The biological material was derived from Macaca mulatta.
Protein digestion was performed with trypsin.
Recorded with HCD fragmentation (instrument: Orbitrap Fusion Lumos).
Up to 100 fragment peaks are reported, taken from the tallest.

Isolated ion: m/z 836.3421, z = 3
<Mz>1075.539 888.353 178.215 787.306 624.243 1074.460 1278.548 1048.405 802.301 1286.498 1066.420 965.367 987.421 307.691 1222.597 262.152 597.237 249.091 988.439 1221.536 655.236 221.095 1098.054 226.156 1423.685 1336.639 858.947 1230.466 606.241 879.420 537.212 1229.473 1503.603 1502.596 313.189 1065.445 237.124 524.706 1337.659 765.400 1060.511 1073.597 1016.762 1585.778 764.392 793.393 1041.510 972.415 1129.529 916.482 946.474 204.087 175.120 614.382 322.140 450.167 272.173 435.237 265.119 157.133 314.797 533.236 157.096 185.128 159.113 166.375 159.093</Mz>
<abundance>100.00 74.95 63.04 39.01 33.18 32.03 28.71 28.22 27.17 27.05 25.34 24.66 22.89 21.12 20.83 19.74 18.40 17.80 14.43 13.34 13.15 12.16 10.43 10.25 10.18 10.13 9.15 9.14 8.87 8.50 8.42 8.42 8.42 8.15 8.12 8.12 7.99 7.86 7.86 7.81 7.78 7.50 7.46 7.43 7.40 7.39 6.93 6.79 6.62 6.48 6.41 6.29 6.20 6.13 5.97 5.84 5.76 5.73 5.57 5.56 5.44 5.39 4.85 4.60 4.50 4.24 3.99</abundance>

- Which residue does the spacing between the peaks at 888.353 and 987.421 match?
  Gap of 99.068 observed, consistent with residue mass 99.068 for valine (V).

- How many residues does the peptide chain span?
  21 residues.

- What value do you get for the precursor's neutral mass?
  A neutral mass of 2506.004 Da follows from (m/z − 1.00728) × 3.

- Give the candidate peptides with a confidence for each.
  HSGEEDFYTYGFSVTYSC(cam)DSR (confidence 99%)

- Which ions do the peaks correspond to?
  175.120 is y1 | 262.152 is y2 | 537.212 is y4 | 624.243 is y5 | 787.306 is y6 | 888.353 is y7 | 987.421 is y8 | 1074.460 is y9 | 1221.536 is y10 | 1278.548 is y11 | 655.236 is b6 | 802.301 is b7 | 965.367 is b8 | 1066.420 is b9 | 1229.473 is b10 | 1286.498 is b11 | 606.241 is y5-H2O | 1048.405 is b9-H2O | 524.706 is b9-H2O^2 | 1502.596 is b13-H2O | 221.095 is internal YG | 237.124 is internal YT-CO | 265.119 is internal YT | 322.140 is internal TYG | 1230.466 is b10 13C | 1503.603 is b13-H2O 13C
Likely co-fragmented peptide: M(ox)TSNFPVDLSEYPR [z=2] - 249.091 is b2 | 272.173 is y2 | 435.237 is y3 | 450.167 is b4 | 597.237 is b5 | 764.392 is y6 | 879.420 is y7 | 1075.539 is y9 | 1423.685 is y12